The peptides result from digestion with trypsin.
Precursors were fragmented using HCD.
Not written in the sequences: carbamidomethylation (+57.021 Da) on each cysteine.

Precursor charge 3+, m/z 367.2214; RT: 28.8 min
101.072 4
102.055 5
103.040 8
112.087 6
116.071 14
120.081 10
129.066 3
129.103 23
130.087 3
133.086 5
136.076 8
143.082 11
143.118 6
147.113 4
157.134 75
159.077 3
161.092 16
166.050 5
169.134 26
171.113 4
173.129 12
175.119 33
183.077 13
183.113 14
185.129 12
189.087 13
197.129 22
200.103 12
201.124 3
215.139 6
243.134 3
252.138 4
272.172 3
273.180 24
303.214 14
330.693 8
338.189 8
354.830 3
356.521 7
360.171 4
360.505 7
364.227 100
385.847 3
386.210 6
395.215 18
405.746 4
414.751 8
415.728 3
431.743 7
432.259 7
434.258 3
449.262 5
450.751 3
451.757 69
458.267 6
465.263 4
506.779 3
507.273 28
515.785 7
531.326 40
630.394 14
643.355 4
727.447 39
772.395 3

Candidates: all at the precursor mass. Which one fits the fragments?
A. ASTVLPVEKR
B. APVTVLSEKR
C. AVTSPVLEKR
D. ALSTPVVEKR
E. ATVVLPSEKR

D.

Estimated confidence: 99%
Identified fragments:
mz,ion
102.055,imm E
112.087,imm R-NH3
157.134,a2
161.092,int. ST-CO
169.134,int. PV-CO
173.129,int. LS-CO
175.119,y1
183.113,int. LS-H2O
185.129,b2
189.087,int. ST
197.129,int. PV
201.124,int. LS
303.214,y2
364.227,y6²⁺
405.746,y7-H2O²⁺
414.751,y7²⁺
432.259,y3
449.262,y8-H2O²⁺
458.267,y8²⁺
531.326,y4
630.394,y5
727.447,y6